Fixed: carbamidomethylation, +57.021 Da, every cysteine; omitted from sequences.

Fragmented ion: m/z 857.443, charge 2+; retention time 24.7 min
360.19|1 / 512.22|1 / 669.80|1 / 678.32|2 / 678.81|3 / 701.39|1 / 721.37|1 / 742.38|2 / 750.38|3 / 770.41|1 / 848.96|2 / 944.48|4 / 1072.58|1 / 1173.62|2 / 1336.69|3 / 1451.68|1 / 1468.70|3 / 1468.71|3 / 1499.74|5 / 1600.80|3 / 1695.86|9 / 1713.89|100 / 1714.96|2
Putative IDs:
  ITYYTKNENNNLVK (prob. 99%)
PTMs: none | Calculated mass: 1712.8733 Da | Explained intensity: 87% | Source protein: T9SS C-terminal target domain-containing protein (D1632_09960, A0A3M7LEH2) | Neutral mass: 1712.871 Da
Assignments: 360.19 b3-18, 669.80 b11-17^2+, 678.32 b11^2+, 678.81 b11^2+ isotope, 701.39 y6, 750.38 y12^2+, 770.41 b6, 944.48 y8, 1072.58 y9, 1173.62 y10, 1336.69 y11, 1451.68 b12-17, 1468.70 b12, 1499.74 y12, 1600.80 y13, 1713.89 parent

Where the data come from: The sample was taken from Chryseobacterium nematophagum. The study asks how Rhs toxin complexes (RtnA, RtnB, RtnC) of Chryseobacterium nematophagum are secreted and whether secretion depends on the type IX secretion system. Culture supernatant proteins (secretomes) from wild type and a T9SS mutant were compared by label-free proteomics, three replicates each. The sample: material: culture supernatant (secreted proteins); genotype: wild type; time: overnight culture; extract: TCA precipitation. The digest was prepared with trypsin. Spectrometer: timsTOF HT.